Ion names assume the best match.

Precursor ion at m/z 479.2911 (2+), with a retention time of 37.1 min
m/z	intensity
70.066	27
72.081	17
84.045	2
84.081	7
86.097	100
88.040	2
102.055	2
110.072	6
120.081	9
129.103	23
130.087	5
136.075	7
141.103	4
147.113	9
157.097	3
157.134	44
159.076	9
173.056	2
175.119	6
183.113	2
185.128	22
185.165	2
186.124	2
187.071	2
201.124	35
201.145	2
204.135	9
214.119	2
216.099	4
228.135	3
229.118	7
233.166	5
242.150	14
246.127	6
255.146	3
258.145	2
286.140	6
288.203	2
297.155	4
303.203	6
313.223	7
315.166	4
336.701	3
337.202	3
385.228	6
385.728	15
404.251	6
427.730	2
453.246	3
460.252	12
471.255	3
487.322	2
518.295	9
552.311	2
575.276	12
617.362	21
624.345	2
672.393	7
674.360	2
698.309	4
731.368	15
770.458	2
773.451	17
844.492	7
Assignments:
147.11 → y1 +K
204.14 → y2 +G
303.20 → y3 +V
404.25 → y4 +T
518.30 → y5 +N
617.36 → y6 +V
773.45 → y8 +GV
844.49 → y9 +A
185.13 → b2 +LA
242.15 → b3 +G
129.10 → y1-18
130.09 → y1-17
186.12 → y2-18
157.13 → a2
157.10 → internal-GV
183.11 → internal-TV-18
201.12 → internal-TV
214.12 → internal-VN
216.10 → internal-NT
228.14 → internal-AGV
258.15 → internal-TVG
297.16 → internal-VNT-18
315.17 → internal-VNT
72.08 → immonium V
84.08 → immonium K-17
86.10 → immonium L/I
Leading candidate: LAGVVNTVGK (0.99)
Molecular formula: C42H76N12O13; Explained intensity: 64%; Cleavages seen: 9 of 9; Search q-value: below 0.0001; Protein: ABC-type glutathione-S-conjugate transporter (MRP, Q7KTC0); Position in protein: 701-710; Organism: Drosophila melanogaster; Observed mass: 956.568 Da
Further peaks fit a co-eluting peptide: DLGVDTSPR (2+, m/z 480.24): y1 175.12, b2 229.12, b3 286.14, y4 460.25, y5 575.28, y7 731.37

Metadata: Source species: Drosophila melanogaster. Sample details: material: flight muscle. Proteolysis: trypsin. How were the spectra acquired? On Q Exactive HF, using HCD.